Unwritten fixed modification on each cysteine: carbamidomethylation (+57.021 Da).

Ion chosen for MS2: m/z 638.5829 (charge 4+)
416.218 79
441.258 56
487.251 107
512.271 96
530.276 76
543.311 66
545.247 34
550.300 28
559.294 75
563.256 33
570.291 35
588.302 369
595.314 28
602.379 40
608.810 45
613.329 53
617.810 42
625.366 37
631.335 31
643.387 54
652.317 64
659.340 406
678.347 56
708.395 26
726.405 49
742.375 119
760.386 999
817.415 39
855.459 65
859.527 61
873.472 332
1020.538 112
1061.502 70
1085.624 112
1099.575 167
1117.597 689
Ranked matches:
1) IELSSLTQTNM[+15.9949]SLPFITATADGPK (prob. 0.90)
PTMs: oxidation on M11 | Calculated mass: 2550.2887 Da | Error: +5.4 ppm | Matched intensity: 81% | Bond coverage: 9 of 23 | Measured neutral mass: 2550.302 Da | Order not fixed by the main ion series: I1-S5, L6-L13, D21-K24
Assignments:
416.218,y4
487.251,y5
512.271,b5-18
530.276,b5
550.300,y11-18^2
559.294,y11^2
570.291,y6-18
588.302,y6
625.366,b6-18
659.340,y7
726.405,b7-18
742.375,y8-18
760.386,y8
855.459,b8-17
873.472,y9
1020.538,y10
1099.575,y11-18
1117.597,y11

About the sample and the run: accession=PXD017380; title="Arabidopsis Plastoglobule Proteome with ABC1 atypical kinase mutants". Material from Arabidopsis thaliana was analysed. Conditions of this sample: strain: Col-0; time: 2.5 weeks growth; medium: soil, 16 hour photoperiod. Enzymatic digestion was performed using trypsin. Instrument | Q Exactive.